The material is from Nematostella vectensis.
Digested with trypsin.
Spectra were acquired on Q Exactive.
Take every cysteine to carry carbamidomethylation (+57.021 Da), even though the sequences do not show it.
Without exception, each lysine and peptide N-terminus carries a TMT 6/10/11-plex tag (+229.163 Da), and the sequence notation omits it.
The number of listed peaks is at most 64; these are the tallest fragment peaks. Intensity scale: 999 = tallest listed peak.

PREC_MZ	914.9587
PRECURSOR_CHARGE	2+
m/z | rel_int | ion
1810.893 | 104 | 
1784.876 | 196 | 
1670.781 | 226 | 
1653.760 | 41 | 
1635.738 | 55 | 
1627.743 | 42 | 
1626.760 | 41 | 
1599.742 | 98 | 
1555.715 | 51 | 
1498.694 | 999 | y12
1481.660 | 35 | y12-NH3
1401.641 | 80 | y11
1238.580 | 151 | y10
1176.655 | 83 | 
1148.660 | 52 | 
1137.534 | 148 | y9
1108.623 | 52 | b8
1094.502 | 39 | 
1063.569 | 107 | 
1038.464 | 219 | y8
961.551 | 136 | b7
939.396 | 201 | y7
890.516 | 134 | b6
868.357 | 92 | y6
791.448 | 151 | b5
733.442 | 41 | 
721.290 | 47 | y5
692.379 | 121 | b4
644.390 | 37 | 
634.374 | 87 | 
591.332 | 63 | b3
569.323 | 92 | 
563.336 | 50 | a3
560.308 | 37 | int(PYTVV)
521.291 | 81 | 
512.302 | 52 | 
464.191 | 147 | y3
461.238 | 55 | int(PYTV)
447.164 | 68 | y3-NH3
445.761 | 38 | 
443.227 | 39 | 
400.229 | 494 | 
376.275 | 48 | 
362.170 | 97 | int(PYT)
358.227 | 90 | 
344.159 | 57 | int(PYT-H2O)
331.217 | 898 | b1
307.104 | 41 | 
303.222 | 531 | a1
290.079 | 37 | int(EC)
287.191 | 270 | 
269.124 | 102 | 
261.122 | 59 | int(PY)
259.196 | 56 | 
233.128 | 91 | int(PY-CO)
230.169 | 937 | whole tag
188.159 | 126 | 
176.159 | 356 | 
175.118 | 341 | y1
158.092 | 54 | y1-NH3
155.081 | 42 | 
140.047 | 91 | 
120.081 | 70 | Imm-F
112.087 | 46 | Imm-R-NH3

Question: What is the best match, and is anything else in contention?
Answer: {"TPYTVVAFQECER": "99%"}